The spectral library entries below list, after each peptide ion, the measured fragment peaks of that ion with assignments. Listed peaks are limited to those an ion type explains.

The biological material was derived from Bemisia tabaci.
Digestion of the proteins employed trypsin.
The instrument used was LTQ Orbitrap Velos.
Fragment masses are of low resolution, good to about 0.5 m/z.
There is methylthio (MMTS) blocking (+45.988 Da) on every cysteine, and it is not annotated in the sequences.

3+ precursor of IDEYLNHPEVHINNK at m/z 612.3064
229.15	72	b(2)
488.28	59	y(4)
530.30	192	y(13)-H2O^3
544.35	83	y(9)^2
601.45	260	y(10)^2
625.28	27	y(5)
657.95	401	y(11)^2
739.53	483	y(12)^2
795.05	193	y(13)-H2O^2
804.07	999	y(13)^2
852.76	110	y(14)-H2O^2 or y(14)-NH3^2
861.52	758	y(14)^2
950.43	46	y(8)
Est. probability: 99%

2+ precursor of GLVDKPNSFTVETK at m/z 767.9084
248.28	55	y(2)
270.31	21	b(3)
476.35	31	y(4)
513.39	27	b(5)
575.91	270	y(10)^2
577.22	47	y(5)
578.31	13	y(5) iso1
633.52	149	y(11)^2
682.99	169	y(12)^2
739.49	32	y(13)^2
758.75	188	parent-H2O^2
793.34	100	b(8)-H2O or y(7)-H2O
925.42	31	y(8)
1004.43	50	y(9)-H2O
1022.36	999	y(9)
1023.37	439	y(9) iso1
1059.43	29	b(10)
1060.42	14	b(10) iso1
1150.51	81	y(10)
1151.50	38	y(10) iso1
1158.47	62	b(11)
1159.48	49	b(11) iso1
1265.44	100	y(11)
1266.55	46	y(11) iso1
1287.47	138	b(12)
1288.47	74	b(12) iso1
1388.52	25	b(13)
1389.65	17	b(13) iso1
Est. probability: 99%

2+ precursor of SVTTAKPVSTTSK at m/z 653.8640
424.42	201	y(8)^2
460.15	103	b(5)
461.34	36	b(5) iso1
510.50	178	y(10)^2
523.30	83	y(5)
551.89	114	y(11)-H2O^2
560.92	999	y(11)^2
588.37	31	b(6)
644.82	518	parent-H2O^2
701.39	61	y(7)-H2O
719.36	987	y(7)
720.36	329	y(7) iso1
784.46	81	b(8)
829.38	33	y(8)-H2O
847.41	383	y(8)
848.40	177	y(8) iso1
871.53	24	b(9)
918.46	263	y(9)
919.52	80	y(9) iso1
1019.40	141	y(10)
1020.46	61	y(10) iso1
1073.42	38	b(11)
1120.51	150	y(11)
1121.57	74	y(11) iso1
Est. probability: 99%